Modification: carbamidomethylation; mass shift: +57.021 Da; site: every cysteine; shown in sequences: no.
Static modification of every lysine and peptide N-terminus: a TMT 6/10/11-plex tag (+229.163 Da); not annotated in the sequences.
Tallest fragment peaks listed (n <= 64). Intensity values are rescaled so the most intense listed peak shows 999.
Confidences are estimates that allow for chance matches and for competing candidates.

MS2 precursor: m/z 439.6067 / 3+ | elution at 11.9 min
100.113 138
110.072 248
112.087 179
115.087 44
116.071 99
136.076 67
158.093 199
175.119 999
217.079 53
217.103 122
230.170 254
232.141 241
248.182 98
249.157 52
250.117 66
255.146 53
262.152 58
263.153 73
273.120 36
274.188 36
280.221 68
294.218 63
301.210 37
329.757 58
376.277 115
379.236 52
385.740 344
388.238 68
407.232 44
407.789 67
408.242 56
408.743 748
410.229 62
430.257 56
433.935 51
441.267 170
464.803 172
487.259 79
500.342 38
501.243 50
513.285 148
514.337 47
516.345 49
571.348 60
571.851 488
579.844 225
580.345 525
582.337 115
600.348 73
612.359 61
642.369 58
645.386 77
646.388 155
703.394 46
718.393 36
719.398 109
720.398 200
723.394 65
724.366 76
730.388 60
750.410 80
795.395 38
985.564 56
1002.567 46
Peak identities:
175.119 y1 +R
730.388 y6
294.218 b1++ +K
464.803 b4++ +VQN
514.337 b5++ +V
571.851 b6++ +D
158.093 y1-NH3
273.120 y2-NH3
433.935 prec-NH3+++
112.087 immonium R-NH3
230.170 intact tag
Shortlist:
1. KVQNVDR - strong, 95%
Modified residues: only the fixed ones; Chemical formula: C51[13C]8H103N15[15N]2O16; Calculated mass: 1315.7978 Da; Precursor error: +0.4 ppm; Share of listed intensity explained: 30%; Bonds covered: 4 of 6; Order not fixed by the main ion series: V2-N4

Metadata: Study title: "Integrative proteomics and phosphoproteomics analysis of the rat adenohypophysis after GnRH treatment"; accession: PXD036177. Sample organism: Rattus norvegicus. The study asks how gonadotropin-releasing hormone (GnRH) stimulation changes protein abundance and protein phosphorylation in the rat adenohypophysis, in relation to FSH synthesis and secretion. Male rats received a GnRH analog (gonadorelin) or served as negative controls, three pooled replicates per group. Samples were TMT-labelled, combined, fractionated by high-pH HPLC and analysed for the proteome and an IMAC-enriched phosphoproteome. Experimental condition: material: adenohypophysis; multiplexed conditions: negative control and GnRH (gonadorelin) treated. Protein cleavage by trypsin. The instrument in this experiment was Q Exactive HF; ions were fragmented by HCD.